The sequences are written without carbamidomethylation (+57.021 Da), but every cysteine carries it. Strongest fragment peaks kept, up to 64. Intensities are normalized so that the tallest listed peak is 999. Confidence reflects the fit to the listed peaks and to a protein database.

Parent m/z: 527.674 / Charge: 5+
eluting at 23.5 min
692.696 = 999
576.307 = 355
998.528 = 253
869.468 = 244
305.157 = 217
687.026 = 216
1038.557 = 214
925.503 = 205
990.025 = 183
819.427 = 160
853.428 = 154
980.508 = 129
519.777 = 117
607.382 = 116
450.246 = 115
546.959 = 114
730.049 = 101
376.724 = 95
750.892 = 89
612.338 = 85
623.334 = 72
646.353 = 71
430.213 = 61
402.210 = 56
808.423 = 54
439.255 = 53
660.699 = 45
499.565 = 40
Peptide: AGGFPEPEIVHYNPKEFDFGKKK (0.90)
Chemical formula: C124H180N30O34 | Matched intensity: 55% | Bonds covered: 9 of 22 | Precursor neutral mass: 2633.334 Da | Stretches of unproven order: A1-P5, I9-V10, Y12-N13, P14-K15, E16-D18, F19-K23
Fragment ions:
y5: 607.38
y8: 998.53
y10++: 612.34
y12++: 750.89
y13++: 819.43
y15++: 925.50
y16++: 990.03
y17++: 1038.56
y17+++: 692.70
b5: 430.21
y8-H2O: 980.51
int(PEIV): 439.26

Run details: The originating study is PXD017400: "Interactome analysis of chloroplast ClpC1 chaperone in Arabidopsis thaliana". The sample originates from Arabidopsis thaliana. Conditions of this sample: material: rosette leaf, StrepTactin affinity eluate. Digestion was done with trypsin. Instrument = Q Exactive.